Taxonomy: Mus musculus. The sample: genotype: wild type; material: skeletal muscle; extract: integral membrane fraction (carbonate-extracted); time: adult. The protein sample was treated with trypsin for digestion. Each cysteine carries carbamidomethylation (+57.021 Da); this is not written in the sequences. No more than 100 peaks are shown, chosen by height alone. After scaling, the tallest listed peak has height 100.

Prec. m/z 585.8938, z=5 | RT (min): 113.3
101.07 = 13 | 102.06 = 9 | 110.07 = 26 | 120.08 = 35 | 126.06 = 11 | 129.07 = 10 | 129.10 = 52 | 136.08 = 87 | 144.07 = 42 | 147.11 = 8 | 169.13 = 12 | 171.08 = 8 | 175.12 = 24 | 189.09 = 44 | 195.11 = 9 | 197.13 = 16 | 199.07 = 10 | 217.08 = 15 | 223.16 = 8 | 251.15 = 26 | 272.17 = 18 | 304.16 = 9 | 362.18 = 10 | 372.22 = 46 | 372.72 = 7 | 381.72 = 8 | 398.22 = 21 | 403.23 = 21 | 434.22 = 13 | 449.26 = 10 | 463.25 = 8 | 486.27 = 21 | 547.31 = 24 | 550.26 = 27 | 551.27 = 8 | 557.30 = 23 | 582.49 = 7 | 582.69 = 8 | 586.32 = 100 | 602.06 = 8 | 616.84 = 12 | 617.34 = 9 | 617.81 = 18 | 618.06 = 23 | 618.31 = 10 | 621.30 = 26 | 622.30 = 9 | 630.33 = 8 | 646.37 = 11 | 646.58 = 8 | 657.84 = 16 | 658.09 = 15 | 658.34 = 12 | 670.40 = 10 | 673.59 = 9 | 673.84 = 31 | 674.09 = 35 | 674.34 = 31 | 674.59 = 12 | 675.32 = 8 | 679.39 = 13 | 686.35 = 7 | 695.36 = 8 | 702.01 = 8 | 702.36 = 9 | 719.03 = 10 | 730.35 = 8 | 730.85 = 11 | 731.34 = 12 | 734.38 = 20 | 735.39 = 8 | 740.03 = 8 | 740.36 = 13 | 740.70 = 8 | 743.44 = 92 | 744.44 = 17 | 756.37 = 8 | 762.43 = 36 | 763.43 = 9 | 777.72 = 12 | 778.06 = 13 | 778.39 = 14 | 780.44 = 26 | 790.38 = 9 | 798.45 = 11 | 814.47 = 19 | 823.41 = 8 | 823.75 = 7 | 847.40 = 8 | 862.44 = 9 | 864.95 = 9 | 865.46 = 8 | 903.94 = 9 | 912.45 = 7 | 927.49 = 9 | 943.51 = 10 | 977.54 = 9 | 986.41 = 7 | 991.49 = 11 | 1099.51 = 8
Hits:
  DTQLHLDDALRGQDDLKEQLAM(+15.99)VER - secure
PTMs: oxidation on M22
Theoretical neutral mass: 2924.4298 Da
Error: +1.0 ppm
Explained intensity: 31%
Bond coverage: 15 of 24
Order not fixed by the main ion series: D1-T2, Q3-L4, D7-D14
Annotation:
101.07,imm. Q
102.06,imm. E
110.07,imm. H
175.12,y1
189.09,a2
199.07,b2-H2O
217.08,b2
304.16,y2
403.23,y3
486.27,y4-CH4SO
550.26,y4
551.27,y4 M+1
557.30,y5-CH4SO
582.49,parent-NH3^5
582.69,parent-NH3^5 M+1
616.84,y10++
617.34,y10++ M+1
621.30,y5
622.30,y5 M+1
674.34,y11++
731.34,b19+++
734.38,y6
735.39,y6 M+1
740.03,y19+++
740.36,y19+++ M+1
740.70,y19+++ M+2
777.72,y20+++
778.06,y20+++ M+1
778.39,y20+++ M+2
823.41,y21+++
823.75,y21+++ M+1
847.40,b15++
862.44,y7
903.94,b16++
927.49,y8-CH4SO
991.49,y8